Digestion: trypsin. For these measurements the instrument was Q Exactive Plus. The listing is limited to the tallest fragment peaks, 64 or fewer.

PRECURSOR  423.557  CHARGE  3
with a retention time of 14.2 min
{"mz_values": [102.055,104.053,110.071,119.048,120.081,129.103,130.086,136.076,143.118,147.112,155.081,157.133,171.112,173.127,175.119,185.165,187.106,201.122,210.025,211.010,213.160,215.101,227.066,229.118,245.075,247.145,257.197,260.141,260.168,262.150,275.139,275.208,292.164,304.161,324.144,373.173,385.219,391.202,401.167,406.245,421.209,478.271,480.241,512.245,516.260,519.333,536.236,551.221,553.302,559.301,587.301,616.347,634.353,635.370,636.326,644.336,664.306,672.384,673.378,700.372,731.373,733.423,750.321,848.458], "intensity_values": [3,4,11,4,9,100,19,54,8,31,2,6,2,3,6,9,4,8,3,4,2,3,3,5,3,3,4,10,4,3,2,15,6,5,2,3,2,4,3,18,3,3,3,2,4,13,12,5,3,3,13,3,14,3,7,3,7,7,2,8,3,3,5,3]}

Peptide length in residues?
It has 10 residues.

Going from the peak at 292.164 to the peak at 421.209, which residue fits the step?
The gap comes to 129.045. The residue that fits is glutamate (E), residue mass 129.043.

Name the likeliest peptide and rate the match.
YKEDVDLMKK (99%)

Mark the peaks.
102.055 is imm. E, 104.053 is imm. M, 129.103 is y1-H2O, 130.086 is y1-NH3, 136.076 is imm. Y, 147.112 is y1, 187.106 is int. DV-CO, 201.122 is int. DL-CO, 215.101 is int. DV, 227.066 is int. ED-H2O, 229.118 is int. DL, 245.075 is int. ED, 257.197 is y2-H2O, 260.141 is int. MK, 260.168 is y4++, 275.139 is b2-NH3, 275.208 is y2, 292.164 is b2, 373.173 is int. KED, 406.245 is y3, 421.209 is b3, 480.241 is y8-H2O++, 519.333 is y4, 536.236 is b4, 553.302 is y9++, 616.347 is y5-H2O, 634.353 is y5, 733.423 is y6, 750.321 is b6, 848.458 is y7

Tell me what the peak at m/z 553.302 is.
The signal at m/z 553.302 corresponds to y9++, namely the last 9 residues (KEDVDLMKK), charge 2+.

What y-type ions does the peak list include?
y1, y2, y3, y4, y5, y6, y7 and y9.